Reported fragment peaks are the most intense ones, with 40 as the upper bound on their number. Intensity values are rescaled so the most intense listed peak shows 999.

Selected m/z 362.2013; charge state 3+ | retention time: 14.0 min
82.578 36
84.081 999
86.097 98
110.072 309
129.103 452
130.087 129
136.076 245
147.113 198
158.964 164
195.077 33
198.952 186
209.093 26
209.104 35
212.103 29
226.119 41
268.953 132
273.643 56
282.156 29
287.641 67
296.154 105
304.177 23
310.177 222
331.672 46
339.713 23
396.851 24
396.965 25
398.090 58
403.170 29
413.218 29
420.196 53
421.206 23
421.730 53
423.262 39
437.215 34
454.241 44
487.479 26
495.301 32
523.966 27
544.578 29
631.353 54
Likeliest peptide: KNPNHAIYK
Confidence: 0.99
Runners-up: none in contention
Molecular formula: C49H77N15O13
Calculated mass: 1083.5825 Da
Share of listed intensity explained: 76%
Backbone bonds with an ion: 6 of 8
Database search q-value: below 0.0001
Measured neutral mass: 1083.582 Da
Order not shown by the fragments: K1-N2, P3-N4
Peak annotations:
84.081,imm. K-NH3
86.097,imm. L/I
110.072,imm. H
129.103,y1-H2O
130.087,y1-NH3
136.076,imm. Y
147.113,y1
209.104,internal-HA
212.103,internal-NP
226.119,b2-NH3
287.641,b5-NH3^2
296.154,b5^2
310.177,y2
331.672,b6^2
413.218,y7-NH3^2
421.730,y7^2
423.262,y3
437.215,b4-NH3
454.241,b4
631.353,y5

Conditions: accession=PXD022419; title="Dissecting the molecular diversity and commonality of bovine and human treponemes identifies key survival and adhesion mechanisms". Sample details: organism: Treponema phagedenis; material: cell pellet. Proteolysis: trypsin. Mass spectrometer: Q Exactive.